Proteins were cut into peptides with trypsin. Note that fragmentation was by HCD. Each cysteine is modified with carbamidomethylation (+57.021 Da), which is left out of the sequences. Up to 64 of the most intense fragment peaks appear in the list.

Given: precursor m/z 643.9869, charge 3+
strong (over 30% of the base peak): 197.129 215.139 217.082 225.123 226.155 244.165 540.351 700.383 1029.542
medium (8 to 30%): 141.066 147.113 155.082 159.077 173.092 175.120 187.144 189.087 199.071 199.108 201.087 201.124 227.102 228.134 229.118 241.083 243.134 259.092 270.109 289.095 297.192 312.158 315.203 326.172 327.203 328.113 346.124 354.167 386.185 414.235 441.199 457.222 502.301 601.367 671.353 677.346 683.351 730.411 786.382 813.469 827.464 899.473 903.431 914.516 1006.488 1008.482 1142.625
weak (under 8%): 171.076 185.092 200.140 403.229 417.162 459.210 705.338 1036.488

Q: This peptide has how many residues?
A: The peptide has 17 residues.

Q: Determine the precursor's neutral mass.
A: 1928.939 Da, obtained as 3 × (m/z − 1.00728).

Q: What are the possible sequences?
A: {"ELEASEELDTICPKAPK": 0.98}

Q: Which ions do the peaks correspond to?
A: 147.113 y1, 215.139 a2, 225.123 b2-H2O, 226.155 y2-H2O, 243.134 b2, 244.165 y2, 297.192 y3-H2O, 315.203 y3, 328.113 internal SEE-H2O, 346.124 internal SEE, 354.167 b3-H2O, 386.185 internal CPK, 417.162 internal EASE, 457.222 internal CPKA, 459.210 internal SEEL, 540.351 y5, 683.351 y6-NH3, 700.383 y6, 813.469 y7, 914.516 y8, 1029.542 y9, 1142.625 y10

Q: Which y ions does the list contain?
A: y1, y2, y3, y5, y6, y7, y8, y9 and y10.